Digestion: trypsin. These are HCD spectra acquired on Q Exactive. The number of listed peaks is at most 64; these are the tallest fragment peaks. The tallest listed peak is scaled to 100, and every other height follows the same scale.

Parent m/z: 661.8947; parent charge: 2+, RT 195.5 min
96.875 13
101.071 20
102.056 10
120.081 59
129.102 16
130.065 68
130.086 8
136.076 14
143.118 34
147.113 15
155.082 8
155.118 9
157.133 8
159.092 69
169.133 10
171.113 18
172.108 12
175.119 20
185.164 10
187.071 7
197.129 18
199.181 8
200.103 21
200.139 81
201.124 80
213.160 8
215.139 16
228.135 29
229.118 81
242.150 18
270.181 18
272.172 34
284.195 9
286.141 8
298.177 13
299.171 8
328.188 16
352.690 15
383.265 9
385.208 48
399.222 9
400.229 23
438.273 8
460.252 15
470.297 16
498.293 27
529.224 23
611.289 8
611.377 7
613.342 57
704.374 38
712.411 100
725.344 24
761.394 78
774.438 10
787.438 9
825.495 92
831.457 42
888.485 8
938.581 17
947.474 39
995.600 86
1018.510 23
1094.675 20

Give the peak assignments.
175.119: y(1) +R
272.172: y(2) +P
400.229: y(3) +Q
613.342: y(5) +NV
712.411: y(6) +V
825.495: y(7) +L
938.581: y(8) +L
995.600: y(9) +G
1094.675: y(10) +V
229.118: b(2) +DI
328.188: b(3) +V
385.208: b(4) +G
498.293: b(5) +L
611.377: b(6) +L
201.124: a(2)
470.297: a(5)
143.118: int(GL-CO)
171.113: int(GL)
185.164: int(IV-CO)
200.139: int(VQ-CO)
213.160: int(IV)
228.135: int(VQ)
270.181: int(IVG)
284.195: int(GLL)
383.265: int(IVGL)
101.071: imm(Q)

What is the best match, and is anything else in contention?
DIVGLLVNVQPR 99%

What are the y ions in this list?
y1, y2, y3, y5, y6, y7, y8, y9 and y10.